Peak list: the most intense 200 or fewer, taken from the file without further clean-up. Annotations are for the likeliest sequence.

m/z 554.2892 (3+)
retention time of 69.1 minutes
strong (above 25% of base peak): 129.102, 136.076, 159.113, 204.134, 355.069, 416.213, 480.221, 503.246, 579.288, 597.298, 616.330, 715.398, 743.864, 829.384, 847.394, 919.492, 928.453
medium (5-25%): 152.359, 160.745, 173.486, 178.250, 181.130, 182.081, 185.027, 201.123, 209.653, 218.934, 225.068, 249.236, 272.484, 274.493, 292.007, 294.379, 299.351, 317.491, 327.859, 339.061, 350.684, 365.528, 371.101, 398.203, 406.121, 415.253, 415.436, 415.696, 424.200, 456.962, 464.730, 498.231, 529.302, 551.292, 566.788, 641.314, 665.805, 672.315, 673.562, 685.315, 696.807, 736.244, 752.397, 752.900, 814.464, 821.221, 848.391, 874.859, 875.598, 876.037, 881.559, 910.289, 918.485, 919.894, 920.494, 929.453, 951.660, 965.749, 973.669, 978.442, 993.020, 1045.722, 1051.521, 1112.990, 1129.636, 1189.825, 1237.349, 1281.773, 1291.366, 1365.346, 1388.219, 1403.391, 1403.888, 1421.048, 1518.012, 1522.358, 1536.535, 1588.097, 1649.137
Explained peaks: 204.134: y2 | 416.213: y4 | 503.246: y5 | 616.330: y6 | 715.398: y7 | 814.464: y8 | 498.231: b5 | 597.298: b6 | 847.394: b8 | 424.200: b8 2+ | 129.102: y1-H2O | 398.203: y4-H2O | 480.221: b5-H2O | 579.288: b6-H2O | 829.384: b8-H2O | 928.453: b9-H2O | 464.730: b9-H2O 2+ | 136.076: Y immonium | 848.391: b8 M+1 | 929.453: b9-H2O M+1
Assignment: AHTSTVYSVVLSPDGK (99%)
Elemental formula: C73H117N19O25
Theoretical neutral mass: 1659.8468 Da
Precursor error: -0.6 ppm
Explained intensity: 37%
Bond coverage: 8 of 15
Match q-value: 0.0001
Precursor neutral mass: 1659.846 Da
Residues whose order the peaks leave open: A1-T5, Y7-S8, P13-D14, G15-K16

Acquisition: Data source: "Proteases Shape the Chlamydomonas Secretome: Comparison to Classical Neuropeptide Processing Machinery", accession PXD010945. Sample organism: Chlamydomonas reinhardtii. Conditions of this sample: material: soluble secretome of mating gametes; extract: SDS-PAGE gel slice, tryptic digest. The digesting enzyme was trypsin. The instrument used was Orbitrap Fusion.